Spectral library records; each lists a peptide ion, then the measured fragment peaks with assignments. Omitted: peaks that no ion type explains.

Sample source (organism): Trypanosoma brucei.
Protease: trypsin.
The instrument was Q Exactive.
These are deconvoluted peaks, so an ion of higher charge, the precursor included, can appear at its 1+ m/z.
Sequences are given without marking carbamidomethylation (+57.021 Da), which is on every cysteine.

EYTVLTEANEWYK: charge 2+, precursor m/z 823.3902
    102.056 <269> a1
    129.103 <479> y1-18
    130.087 <170> y1-17
    136.076 <479> immonium Y
    147.113 <343> y1
    173.129 <242> internal TV-28
    201.124 <234> internal TV
    244.094 <131> internal NE
    265.118 <374> a2
    275.103 <161> b2-18
    293.114 <208> b2
    310.178 <242> y2
    376.153 <523> b3-18
    394.161 <223> b3
    475.220 <276> b4-18
    496.254 <138> y3
    810.383 <332> y6
    939.428 <347> y7
    1040.472 <1000> y8
    1153.556 <786> y9
Probability: 99%

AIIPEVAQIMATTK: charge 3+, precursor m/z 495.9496
    101.071 <86> immonium Q
    104.053 <41> immonium M
    129.103 <311> y1-18
    130.086 <95> y1-17
    147.113 <289> y1
    157.134 <1000> a2
    185.129 <640> b2
    199.108 <430> internal PE-28
    200.103 <40> internal AQ
    227.103 <741> internal PE
    229.119 <62> internal EV
    248.161 <182> y2
    298.212 <91> b3
    349.207 <104> y3
    397.208 <200> internal PEVA
    420.245 <277> y4
    551.285 <585> y5
    638.350 <46> internal PEVAQI
    664.368 <445> y6
    775.401 <158> y7-17
    792.425 <203> y7
    863.458 <221> y8
    962.524 <157> y9
    1091.572 <40> y10
    1188.628 <82> y11
Probability: 99%